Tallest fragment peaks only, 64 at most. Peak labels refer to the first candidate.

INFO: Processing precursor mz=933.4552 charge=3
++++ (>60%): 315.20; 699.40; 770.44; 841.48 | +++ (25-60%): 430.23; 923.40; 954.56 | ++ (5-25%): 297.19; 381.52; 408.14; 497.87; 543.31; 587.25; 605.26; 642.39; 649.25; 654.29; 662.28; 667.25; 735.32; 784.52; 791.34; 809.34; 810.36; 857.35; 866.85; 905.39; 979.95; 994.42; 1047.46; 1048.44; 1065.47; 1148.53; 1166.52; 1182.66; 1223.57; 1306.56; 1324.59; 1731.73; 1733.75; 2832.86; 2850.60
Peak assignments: y3 +PAK = 315.20, y4 +D = 430.23, y5 +I = 543.31, y6 +V = 642.39, y7 +G = 699.40, y8 +A = 770.44, y9 +A = 841.48, y10 +L = 954.56, y12 +DL = 1182.66, b6 = 605.26, b7 +G = 662.28, b8 +F = 809.34, b9 +N = 923.40, b10 +A = 994.42, b11 +A = 1065.47, b12 +T = 1166.52, b14 +GT = 1324.59, b17 +YED = 1731.73, y3-H2O = 297.19, b6-H2O = 587.25, b8-H2O = 791.34, b9-H2O = 905.39, b11-H2O = 1047.46, b11-NH3 = 1048.44, b14-H2O = 1306.56, int(YED) = 408.14
Peptide call: ESSGPFGFNAATGTYEDLLAAGVIDPAK
Chance of being right: 0.99
Precursor mass error: -0.3 ppm
Explained intensity: 83%
Cleavages seen: 18 of 27
Protein match: Chaperonin GroEL 2 (groEL2, Q1D2S1)
Taxon: Myxococcus xanthus
Order taken from the database: E1-F6, G13-T14, Y15-E16, P26-K28

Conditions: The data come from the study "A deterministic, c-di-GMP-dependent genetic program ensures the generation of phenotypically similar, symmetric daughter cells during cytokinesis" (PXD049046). The biological source of the sample is Myxococcus xanthus. enzyme=trypsin. Setup: Orbitrap Exploris 480, HCD.